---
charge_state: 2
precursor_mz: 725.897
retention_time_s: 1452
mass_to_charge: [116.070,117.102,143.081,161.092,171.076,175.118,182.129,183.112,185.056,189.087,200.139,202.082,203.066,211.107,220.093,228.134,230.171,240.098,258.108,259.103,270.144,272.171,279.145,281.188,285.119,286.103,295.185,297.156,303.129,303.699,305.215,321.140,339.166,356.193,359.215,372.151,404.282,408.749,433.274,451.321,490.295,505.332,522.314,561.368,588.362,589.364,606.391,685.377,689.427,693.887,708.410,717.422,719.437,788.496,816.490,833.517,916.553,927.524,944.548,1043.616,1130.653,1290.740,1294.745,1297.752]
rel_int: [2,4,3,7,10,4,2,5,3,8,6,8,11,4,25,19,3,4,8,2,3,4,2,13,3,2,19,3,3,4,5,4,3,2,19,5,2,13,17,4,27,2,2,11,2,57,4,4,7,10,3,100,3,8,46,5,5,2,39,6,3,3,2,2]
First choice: (tmtpro)-QGVQVQVSTSN (prob. 99%)
Monoisotopic mass: 1449.7748 Da; Explained intensity: 70%; Cleavages seen: 9 of 10; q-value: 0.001; Source protein: Fatty acid synthase (FASN, P49327); Location: 1935-1945; Organism: Homo sapiens; Termini: one end was not made by the enzyme; Order taken from the database: S10-N11
Ions assigned: int(ST-CO) = 161.092 | int(ST-H2O) = 171.076 | int(ST) = 189.087 | int(VQ-CO) = 200.139 | y(2)-H2O = 202.082 | y(2)-NH3 = 203.066 | y(2) = 220.093 | int(VQ) = 228.134 | y(3)-H2O = 303.129 | tag ion = 305.215 | y(3) = 321.140 | int(QVQ) = 356.193 | b(1) = 433.274 | b(2) = 490.295 | a(3) = 561.368 | b(3) = 589.364 | a(4) = 689.427 | b(4) = 717.422 | a(5) = 788.496 | b(5) = 816.490 | a(6) = 916.553 | b(6)-NH3 = 927.524 | b(6) = 944.548 | b(7) = 1043.616 | b(8) = 1130.653

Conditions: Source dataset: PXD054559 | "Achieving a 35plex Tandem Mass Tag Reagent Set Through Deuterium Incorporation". Sample from Homo sapiens. Experimental condition: material: cells. Protease: trypsin. Note that fragmentation was by HCD.